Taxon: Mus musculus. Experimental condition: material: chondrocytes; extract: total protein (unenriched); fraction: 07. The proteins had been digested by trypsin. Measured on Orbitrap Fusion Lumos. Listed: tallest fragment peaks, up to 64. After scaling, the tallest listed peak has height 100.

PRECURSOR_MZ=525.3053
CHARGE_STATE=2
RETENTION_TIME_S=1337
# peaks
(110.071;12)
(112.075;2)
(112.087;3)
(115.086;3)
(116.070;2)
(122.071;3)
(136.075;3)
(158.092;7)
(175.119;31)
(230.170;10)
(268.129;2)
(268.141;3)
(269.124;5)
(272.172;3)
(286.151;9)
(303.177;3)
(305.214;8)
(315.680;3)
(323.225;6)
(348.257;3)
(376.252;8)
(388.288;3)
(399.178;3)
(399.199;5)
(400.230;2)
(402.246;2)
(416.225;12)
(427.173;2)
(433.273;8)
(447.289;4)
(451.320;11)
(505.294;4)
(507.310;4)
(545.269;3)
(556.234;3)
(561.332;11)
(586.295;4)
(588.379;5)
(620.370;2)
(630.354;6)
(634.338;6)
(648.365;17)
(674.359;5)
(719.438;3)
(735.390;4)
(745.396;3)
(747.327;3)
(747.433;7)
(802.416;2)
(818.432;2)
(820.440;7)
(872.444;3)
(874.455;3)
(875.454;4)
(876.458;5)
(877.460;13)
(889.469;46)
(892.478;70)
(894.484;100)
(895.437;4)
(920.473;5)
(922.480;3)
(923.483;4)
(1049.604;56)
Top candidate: (tmtpro)-AANSVQR
P(correct): 0.99
PTMs: a TMTpro tag on the N-terminus | Theoretical neutral mass: 1048.5950 Da | Error: +1.0 ppm | Matched intensity: 31% | Bonds covered: 6 of 6 | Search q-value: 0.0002 | Measured neutral mass: 1048.596 Da | Order taken from the database: none
Peak annotations:
imm. R-NH3 112.087
y1-NH3 158.092
y1 175.119
y2-NH3 286.151
y2 303.177
whole tag 305.214
a1 348.257
b1 376.252
y3 402.246
b2 447.289
b3 561.332
y5-NH3 586.295
a4 620.370
b4-H2O 630.354
b4 648.365
y6 674.359
a5 719.438
b5 747.433
p 1049.604